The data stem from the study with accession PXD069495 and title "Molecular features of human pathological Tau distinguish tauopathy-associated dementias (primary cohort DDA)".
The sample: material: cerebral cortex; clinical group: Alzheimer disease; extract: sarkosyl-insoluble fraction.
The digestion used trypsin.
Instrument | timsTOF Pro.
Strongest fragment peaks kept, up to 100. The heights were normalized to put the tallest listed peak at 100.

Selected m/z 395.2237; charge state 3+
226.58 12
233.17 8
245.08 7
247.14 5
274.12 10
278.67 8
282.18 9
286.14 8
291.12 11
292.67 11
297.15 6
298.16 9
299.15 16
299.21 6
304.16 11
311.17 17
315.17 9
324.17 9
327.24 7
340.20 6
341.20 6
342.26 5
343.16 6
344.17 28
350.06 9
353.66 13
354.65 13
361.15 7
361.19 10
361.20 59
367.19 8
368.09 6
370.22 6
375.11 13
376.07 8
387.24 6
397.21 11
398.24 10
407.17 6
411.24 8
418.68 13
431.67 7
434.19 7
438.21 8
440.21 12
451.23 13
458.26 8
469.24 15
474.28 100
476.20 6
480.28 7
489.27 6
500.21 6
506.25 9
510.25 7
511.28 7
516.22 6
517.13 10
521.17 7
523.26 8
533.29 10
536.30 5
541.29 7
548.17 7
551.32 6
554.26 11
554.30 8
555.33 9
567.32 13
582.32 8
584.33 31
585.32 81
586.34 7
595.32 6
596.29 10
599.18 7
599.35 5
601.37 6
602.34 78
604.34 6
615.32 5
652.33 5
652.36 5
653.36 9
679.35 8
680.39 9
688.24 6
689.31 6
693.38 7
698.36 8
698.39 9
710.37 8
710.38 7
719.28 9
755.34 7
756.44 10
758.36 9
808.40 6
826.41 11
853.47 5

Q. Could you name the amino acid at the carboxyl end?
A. Residue: arginine (R).

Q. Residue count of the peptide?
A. 10 amino acid residues.

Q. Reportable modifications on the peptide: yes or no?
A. No, there is none to report.

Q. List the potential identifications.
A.
1. GKEPGLQIWR, 99%

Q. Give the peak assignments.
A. 297.15 = b(3)-H2O, 344.17 = y(2)-NH3, 361.19 = y(2), 451.23 = b(5)-H2O, 469.24 = b(5), 474.28 = y(3), 582.32 = b(6), 585.32 = y(4)-NH3, 602.34 = y(4), 698.39 = y(5)-NH3, 710.38 = b(7)

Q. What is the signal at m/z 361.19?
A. You are looking at y(2) at m/z 361.19, which corresponds to the last 2 residues (WR), charge 1+.

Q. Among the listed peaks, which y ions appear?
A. y2, y3 and y4.

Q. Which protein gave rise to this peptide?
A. Gelsolin (GSN, P06396), residues 63 to 72 (not unique: other genes encoding it, 1).